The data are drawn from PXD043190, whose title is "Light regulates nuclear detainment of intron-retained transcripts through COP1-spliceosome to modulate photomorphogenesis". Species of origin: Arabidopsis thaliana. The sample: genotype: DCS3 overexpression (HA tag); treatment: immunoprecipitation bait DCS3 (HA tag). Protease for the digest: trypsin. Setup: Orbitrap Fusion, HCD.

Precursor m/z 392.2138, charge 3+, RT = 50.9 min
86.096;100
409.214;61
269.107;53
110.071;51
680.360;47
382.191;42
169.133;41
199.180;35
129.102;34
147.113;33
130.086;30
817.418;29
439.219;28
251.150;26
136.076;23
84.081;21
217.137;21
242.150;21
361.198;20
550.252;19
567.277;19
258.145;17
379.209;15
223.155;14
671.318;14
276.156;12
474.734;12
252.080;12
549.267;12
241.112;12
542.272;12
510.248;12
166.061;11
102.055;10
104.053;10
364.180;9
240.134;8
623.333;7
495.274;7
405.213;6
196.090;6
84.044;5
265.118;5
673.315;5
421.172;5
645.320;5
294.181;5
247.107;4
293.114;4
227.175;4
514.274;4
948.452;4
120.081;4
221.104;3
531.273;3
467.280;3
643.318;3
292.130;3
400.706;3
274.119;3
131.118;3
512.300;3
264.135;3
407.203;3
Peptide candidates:
1. LLMHLQYEK (prob. 0.99)
Mods: none
Calculated monoisotopic mass: 1173.6216 Da
Share of listed intensity explained: 81%
Neutral mass: 1173.620 Da
Residues the ladder does not order: none
Interpreted peaks: 86.10 = imm L/I | 409.21 = y6^2 | 269.11 = int(MH) | 110.07 = imm H | 680.36 = y5 | 382.19 = int(LMH) | 199.18 = a2 | 129.10 = y1-18 | 147.11 = y1 | 130.09 = y1-17 | 817.42 = y6 | 439.22 = y3 | 251.15 = int(HL) | 136.08 = imm Y | 84.08 = imm K-17 | 242.15 = int(LQ) | 550.25 = y4-17 | 567.28 = y4 | 258.15 = y2-18 | 379.21 = int(HLQ) | 223.16 = int(HL-28) | 276.16 = y2 | 474.73 = y7^2 | 549.27 = y4-18 | 241.11 = int(MH-28) | 542.27 = int(HLQY) | 510.25 = int(MHLQ) | 102.06 = imm E | 104.05 = imm M | 495.27 = b4 | 405.21 = int(LQY) | 84.04 = imm E-18 | 265.12 = int(YE-28) | 421.17 = int(QYE) | 293.11 = int(YE) | 227.18 = b2 | 948.45 = y7 | 531.27 = y8^2 | 467.28 = a4 | 292.13 = int(QY) | 264.14 = int(QY-28)